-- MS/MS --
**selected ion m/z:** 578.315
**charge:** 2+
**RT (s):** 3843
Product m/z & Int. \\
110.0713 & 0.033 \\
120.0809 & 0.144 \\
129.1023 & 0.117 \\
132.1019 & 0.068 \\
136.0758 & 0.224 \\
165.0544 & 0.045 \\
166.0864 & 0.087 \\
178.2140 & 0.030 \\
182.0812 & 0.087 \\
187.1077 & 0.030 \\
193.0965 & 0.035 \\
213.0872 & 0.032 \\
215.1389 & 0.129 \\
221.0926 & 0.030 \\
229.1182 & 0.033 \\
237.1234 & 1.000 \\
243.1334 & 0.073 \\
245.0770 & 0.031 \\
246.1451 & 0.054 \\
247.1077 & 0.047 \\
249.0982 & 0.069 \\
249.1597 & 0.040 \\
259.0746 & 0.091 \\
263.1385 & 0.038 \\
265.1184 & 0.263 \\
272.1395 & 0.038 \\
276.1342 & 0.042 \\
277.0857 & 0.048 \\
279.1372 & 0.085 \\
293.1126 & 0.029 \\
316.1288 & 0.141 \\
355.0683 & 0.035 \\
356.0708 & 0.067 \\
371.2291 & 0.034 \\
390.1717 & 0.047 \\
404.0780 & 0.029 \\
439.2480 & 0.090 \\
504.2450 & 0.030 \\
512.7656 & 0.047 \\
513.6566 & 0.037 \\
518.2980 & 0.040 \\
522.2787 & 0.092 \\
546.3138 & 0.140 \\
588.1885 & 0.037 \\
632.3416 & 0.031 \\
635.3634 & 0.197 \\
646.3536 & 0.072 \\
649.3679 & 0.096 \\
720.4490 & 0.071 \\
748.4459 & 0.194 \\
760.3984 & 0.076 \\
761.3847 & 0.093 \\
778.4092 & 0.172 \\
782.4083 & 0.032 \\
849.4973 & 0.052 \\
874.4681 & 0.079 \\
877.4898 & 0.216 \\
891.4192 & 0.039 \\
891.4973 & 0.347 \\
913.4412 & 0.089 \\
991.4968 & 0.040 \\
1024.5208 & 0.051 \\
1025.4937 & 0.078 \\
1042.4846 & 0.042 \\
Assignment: RHLDLIEM[+15.9949]L [high, 99%]
Mods: oxidation on M8
Molecular formula: C50H86N14O15S
Calculated mass: 1154.6118 Da
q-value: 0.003
Protein match: Structural maintenance of chromosomes protein 5 (SMC5, Q8IY18)
Residues: 258-266
Measured neutral mass: 1154.615 Da
Residues the ladder does not order: R1-D4
Peak assignments:
110.0713	immonium H
132.1019	y1
215.1389	y2-CH4SO
279.1372	y2
390.1717	y3-H2O
439.2480	b7^2+
512.7656	b8^2+
522.2787	b4
546.3138	p-CH4SO^2+
635.3634	b5
720.4490	a6
748.4459	b6
849.4973	a7
877.4898	b7
1024.5208	b8
Further peaks fit a co-eluting peptide: TYLEKFQNL, 2+, precursor 578.31. Ions: y2 246.1451, b2 265.1184, y5 649.3679, y6 778.4092, b6 782.4083, y7 891.4973

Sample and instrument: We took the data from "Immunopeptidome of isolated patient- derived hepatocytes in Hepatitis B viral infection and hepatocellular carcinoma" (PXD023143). The specimen is from Homo sapiens. Conditions of this sample: extract: HLA-I bound peptides (immunoprecipitation). No protease was used to prepare these peptides. Fragment spectra were generated by HCD and measured on Orbitrap Fusion Lumos.